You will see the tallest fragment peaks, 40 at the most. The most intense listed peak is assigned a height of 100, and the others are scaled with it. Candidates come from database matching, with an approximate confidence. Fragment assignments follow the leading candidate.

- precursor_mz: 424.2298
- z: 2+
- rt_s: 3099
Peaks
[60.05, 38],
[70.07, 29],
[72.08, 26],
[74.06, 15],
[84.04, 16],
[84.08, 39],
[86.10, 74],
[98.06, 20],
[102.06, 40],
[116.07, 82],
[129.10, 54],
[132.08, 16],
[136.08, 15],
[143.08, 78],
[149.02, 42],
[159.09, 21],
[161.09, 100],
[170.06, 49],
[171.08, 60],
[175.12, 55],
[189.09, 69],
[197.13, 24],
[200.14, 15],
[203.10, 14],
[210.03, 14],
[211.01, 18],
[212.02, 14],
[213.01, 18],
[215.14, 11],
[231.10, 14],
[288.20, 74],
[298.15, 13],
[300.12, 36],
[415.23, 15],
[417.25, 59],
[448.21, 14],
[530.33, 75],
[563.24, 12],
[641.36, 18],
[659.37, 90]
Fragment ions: 175.12 (y1), 288.20 (y2), 417.25 (y3), 530.33 (y4), 659.37 (y5), 189.09 (b2), 641.36 (y5-H2O), 171.08 (b2-H2O), 300.12 (b3-H2O), 60.05 (a1), 161.09 (a2), 415.23 (precursor-H2O++), 203.10 (int TE-CO), 231.10 (int TE), 74.06 (Imm-T), 84.04 (Imm-E-H2O), 86.10 (Imm-L/I), 102.06 (Imm-E)
Peptide call: STEIELR [99%]
Chemical formula: C35H62N10O14
Calculated monoisotopic mass: 846.4447 Da
Share of listed intensity explained: 58%
Backbone bonds with an ion: 5 of 6

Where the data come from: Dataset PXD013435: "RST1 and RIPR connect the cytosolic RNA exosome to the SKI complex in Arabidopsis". The biological material was derived from Arabidopsis thaliana. The sample: strain: Col-0; material: flower buds. Enzyme: trypsin. Instrument = Q Exactive.